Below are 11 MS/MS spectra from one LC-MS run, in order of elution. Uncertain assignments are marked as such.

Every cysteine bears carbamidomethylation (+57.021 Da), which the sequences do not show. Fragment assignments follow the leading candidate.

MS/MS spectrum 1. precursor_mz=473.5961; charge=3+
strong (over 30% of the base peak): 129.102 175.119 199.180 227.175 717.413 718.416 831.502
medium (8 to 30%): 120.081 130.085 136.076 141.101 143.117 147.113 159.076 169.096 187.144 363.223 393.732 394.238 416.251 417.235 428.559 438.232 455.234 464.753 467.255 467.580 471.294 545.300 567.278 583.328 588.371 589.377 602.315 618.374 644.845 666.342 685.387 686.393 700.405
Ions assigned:
y1-H2O	129.102
y1	147.113
y6	666.342
immonium F	120.081
b6	583.328
y5	567.278
y4	438.232
b5	455.234
y1-NH3	130.085
Assignment: GRPSGKGIVEFSGK
Match confidence: highly likely
Alternatives: nothing close
PTMs: none
Precursor error: -0.9 ppm

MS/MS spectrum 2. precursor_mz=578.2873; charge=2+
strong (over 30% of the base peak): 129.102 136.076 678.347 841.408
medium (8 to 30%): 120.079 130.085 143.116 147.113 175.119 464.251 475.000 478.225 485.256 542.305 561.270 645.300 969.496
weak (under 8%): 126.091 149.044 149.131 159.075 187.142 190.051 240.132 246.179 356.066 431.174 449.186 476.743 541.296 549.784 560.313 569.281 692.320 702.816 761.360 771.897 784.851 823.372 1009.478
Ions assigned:
y1-H2O	129.102
y7	841.408
immonium Y	136.076
y6	678.347
y1	147.113
y8²⁺	485.256
b4	478.225
y4	464.251
y1-NH3	130.085
y8	969.496
y5-H2O	561.270
precursor-H2O²⁺	569.281
y2	246.179
y8-NH3²⁺	476.743
a2	159.075
b6	692.320
y9²⁺	549.784
b7	823.372
b9	1009.478
Assignment: GEKYVDMSVK
Match confidence: almost certain
Alternatives: nothing close
PTMs: none
Precursor error: -3.6 ppm

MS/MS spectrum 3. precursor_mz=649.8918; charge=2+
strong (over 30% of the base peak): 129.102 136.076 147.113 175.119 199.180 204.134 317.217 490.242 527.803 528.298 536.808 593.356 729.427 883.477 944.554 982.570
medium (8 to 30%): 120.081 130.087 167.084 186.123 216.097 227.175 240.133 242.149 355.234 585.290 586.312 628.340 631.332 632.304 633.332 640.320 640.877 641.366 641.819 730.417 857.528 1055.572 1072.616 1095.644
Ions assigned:
y1-H2O	129.102
y2	204.134
y10	944.554
y11-NH3²⁺	528.298
a2	199.180
y3	317.217
y1	147.113
y8	729.427
y11²⁺	536.808
y11-H2O²⁺	527.803
b10	982.570
y12²⁺	593.356
y11	1072.616
b2	227.175
b11	1095.644
y9	857.528
b3	355.234
y1-NH3	130.087
y11-NH3	1055.572
y2-H2O	186.123
internal-LQ	242.149
internal-QS	216.097
Assignment: LLQSKNAGAVIGK
Match confidence: almost certain
Alternatives: nothing close
PTMs: none
Precursor error: -2.1 ppm

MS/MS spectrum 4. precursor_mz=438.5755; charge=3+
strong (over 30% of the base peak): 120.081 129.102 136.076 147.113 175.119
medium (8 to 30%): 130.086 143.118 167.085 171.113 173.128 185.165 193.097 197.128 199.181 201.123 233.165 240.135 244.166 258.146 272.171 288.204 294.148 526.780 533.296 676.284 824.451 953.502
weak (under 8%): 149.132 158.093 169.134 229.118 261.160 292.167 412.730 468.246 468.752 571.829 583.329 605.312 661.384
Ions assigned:
immonium F	120.081
y1-H2O	129.102
immonium Y	136.076
y1	147.113
a2	233.165
y1-NH3	130.086
y9²⁺	526.780
internal-AV-CO	143.118
internal-VE-CO	201.123
y5	533.296
y7	824.451
y8	953.502
y2-H2O	258.146
internal-AV	171.113
y7²⁺	412.730
y6	661.384
y8-H2O²⁺ iso1	468.752
b2	261.160
internal-VE	229.118
y10²⁺	583.329
internal-YK	292.167
y8-H2O²⁺	468.246
Assignment: FLVEYKSAVEK isolated at M+1
Match confidence: almost certain
Alternatives: nothing close
PTMs: none

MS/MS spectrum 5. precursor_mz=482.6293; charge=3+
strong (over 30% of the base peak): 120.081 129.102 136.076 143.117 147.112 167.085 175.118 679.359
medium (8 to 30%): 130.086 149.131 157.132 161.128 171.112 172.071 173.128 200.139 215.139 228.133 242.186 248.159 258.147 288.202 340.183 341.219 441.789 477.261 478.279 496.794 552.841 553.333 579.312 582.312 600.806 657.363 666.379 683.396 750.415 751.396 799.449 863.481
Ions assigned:
y1	175.118
y7	679.359
b2	228.133
y7²⁺	340.183
y6	582.312
y11²⁺	552.841
y9	863.481
y8	750.415
a2	200.139
b3	341.219
Assignment: LNILKLAPGGHVGR isolated at M+1
Match confidence: almost certain
Alternatives: nothing close
PTMs: none

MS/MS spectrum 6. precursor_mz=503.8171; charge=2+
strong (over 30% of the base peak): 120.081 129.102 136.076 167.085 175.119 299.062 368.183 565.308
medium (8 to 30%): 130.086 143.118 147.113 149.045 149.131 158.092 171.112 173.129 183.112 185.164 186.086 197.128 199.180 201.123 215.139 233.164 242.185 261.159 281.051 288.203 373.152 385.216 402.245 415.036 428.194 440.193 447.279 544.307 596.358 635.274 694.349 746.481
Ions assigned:
y1-H2O	129.102
immonium F	120.081
y1	147.113
a2	233.164
y1-NH3	130.086
y7	746.481
y4-NH3²⁺	201.123
b2	261.159
y8²⁺	447.279
Assignment: IFVKTLTGK
Match confidence: less likely
Alternatives: LFVKLATSK - less likely
The fragments do not clearly separate these candidates.

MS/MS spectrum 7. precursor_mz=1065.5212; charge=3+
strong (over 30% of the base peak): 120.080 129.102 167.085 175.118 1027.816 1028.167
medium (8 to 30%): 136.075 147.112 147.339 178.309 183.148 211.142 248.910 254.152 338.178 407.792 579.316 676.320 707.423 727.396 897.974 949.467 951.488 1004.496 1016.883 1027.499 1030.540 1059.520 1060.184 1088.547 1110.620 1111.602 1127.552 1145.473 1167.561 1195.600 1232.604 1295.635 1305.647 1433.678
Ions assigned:
immonium F	120.080
y1	175.118
immonium Y	136.075
precursor-NH3³⁺	1059.520
y4	579.316
y17²⁺	1088.547
y5	707.423
y8	1110.620
y2	338.178
a2	183.148
b2	211.142
Assignment: LPSTGEGTQFYLFENVDNAQQFKQLYR isolated at M+1
Match confidence: more likely than not
Alternatives: LPSTGEGTQFYLFEN(+0.98)VDNAQQFKQLYR - less likely
A deamidated peptide is hard to tell from a heavier isotope of the unmodified one.

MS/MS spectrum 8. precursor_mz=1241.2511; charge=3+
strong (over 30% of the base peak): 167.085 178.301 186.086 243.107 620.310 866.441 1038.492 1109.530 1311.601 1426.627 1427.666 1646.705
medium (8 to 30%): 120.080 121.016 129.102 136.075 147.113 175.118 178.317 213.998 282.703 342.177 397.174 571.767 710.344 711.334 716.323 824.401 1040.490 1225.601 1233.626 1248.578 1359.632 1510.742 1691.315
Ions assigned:
y9	1038.492
y15	1646.705
y5	620.310
b2	186.086
y10	1109.530
y7	866.441
b3	243.107
y13	1426.627
y12	1311.601
y1-H2O	129.102
b8-NH3	711.334
immonium Y	136.075
b4	342.177
immonium F	120.080
b8-H2O	710.344
b9-NH3	824.401
y1	147.113
Assignment: NAGVEGSLIVEKIM(+15.99)QSSSEVGYDAMAGDFVNMVEK isolated at M+1
Match confidence: highly likely
Alternatives: nothing close
PTMs: oxidation on M14

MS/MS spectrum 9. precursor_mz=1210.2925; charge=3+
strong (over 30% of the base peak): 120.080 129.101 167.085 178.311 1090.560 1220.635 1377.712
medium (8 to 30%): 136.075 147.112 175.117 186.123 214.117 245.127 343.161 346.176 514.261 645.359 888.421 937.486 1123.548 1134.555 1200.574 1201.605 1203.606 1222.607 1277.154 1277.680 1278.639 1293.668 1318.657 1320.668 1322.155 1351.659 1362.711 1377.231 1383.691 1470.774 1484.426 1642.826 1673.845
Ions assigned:
y22²⁺	1220.635
y20²⁺	1090.560
immonium F	120.080
y1-H2O	129.101
immonium Y	136.075
y24²⁺	1320.668
precursor-H2O³⁺	1203.606
b2	214.117
b3	343.161
y25²⁺	1377.231
y30²⁺	1642.826
b15-H2O	1673.845
a2	186.123
y10	1123.548
internal-PF	245.127
internal-PFT	346.176
y12	1293.668
internal-PFTSVL	645.359
y23²⁺	1277.154
y1	147.112
Assignment: NVEPFTSVLSLPYPFASEINKVAVFTENASEVK isolated at M+2
Match confidence: highly likely
Alternatives: nothing close
PTMs: none

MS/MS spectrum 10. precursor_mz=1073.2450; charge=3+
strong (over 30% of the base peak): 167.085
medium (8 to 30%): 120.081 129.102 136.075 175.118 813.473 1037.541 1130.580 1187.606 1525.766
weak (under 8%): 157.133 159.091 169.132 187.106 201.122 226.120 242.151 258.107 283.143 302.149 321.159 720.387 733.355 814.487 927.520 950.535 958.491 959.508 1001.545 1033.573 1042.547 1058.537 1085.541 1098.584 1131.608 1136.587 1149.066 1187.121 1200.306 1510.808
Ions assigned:
immonium F	120.081
y1	175.118
y20²⁺	1130.580
y7	813.473
y18²⁺	1037.541
y8	950.535
y16²⁺	959.508
b3-H2O	302.149
y9-CH4SO	1033.573
y21²⁺	1187.121
internal-GLA	242.151
Assignment: AFTLGLAGLLGEGVFNFGELLM(+15.99)HPVLESLR isolated at M+1
Match confidence: about even
Alternatives: nothing close

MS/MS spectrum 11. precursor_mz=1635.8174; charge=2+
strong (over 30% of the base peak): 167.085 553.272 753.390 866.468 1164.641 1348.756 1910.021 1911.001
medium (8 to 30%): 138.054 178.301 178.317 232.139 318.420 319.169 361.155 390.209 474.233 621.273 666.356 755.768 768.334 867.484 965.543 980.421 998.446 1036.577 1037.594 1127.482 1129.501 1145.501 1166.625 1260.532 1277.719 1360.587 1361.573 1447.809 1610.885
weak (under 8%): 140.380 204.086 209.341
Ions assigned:
y18	1910.021
y11	1164.641
y7	753.390
y8	866.468
y5	553.272
y13	1348.756
y10	1036.577
y15	1610.885
y9	965.543
y12	1277.719
y4	390.209
y14	1447.809
y6	666.356
b9-H2O	1127.482
b3	361.155
y3	319.169
b8	998.446
b5	621.273
b6	768.334
b9	1145.501
b8-H2O	980.421
y2	232.139
b4	474.233
Assignment: MTQIM(+15.99)FETFNVPAMYVAIQAVLSLYASGR isolated at M+3
Match confidence: more likely than not
Alternatives: MTQIM(+15.99)FETFN(+0.98)VPAMYVAIQAVLSLYASGR isolated at M+2 - less likely
A deamidated peptide is hard to tell from a heavier isotope of the unmodified one.

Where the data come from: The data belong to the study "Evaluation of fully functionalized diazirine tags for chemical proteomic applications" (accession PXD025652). Source species: Homo sapiens. Photo-affinity labeling with fully functionalized diazirine tags was used to compare the proteins captured by different tags and probes in human cells. Labeled proteins were enriched on streptavidin and quantified by TMT 10-plex proteomics. The proteins underwent trypsin digestion. Note that the data were acquired on Orbitrap Fusion Lumos with HCD fragmentation.